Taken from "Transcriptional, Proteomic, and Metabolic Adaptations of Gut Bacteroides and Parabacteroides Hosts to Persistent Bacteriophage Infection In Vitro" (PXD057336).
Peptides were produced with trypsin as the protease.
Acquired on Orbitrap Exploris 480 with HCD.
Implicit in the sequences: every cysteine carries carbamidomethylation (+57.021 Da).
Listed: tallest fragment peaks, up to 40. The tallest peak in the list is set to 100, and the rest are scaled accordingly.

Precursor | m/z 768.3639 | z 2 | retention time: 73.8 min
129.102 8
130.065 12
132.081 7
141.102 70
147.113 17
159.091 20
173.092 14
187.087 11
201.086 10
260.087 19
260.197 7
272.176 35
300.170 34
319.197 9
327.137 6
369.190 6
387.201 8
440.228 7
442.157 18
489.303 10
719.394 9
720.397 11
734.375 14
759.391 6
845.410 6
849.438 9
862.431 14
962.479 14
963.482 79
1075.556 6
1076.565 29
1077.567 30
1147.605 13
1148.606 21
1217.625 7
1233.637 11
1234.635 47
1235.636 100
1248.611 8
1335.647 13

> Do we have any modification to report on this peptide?
None to report.

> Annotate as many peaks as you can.
mz,ion
147.113,y1 +K
260.197,y2 +I
734.375,y6
862.431,y7 +Q
963.482,y8 +T
1076.565,y9 +I
1248.611,y11 +GD
1335.647,y12 +S
201.086,b2 +EA
129.102,y1-H2O
845.410,y7-NH3
442.157,b5-H2O
173.092,a2
260.087,SGD internal
1077.567,y9+i

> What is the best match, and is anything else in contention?
EASGDITQMDDIIK [secure]
Likely co-fragmented peptide: IWSALNETEGLTAK, 2+, precursor 766.90. Ions: b2 300.170, y3 319.197, b3 387.201, y5 489.303, y7 719.394, y9 962.479, y10 1075.556, y12 1233.637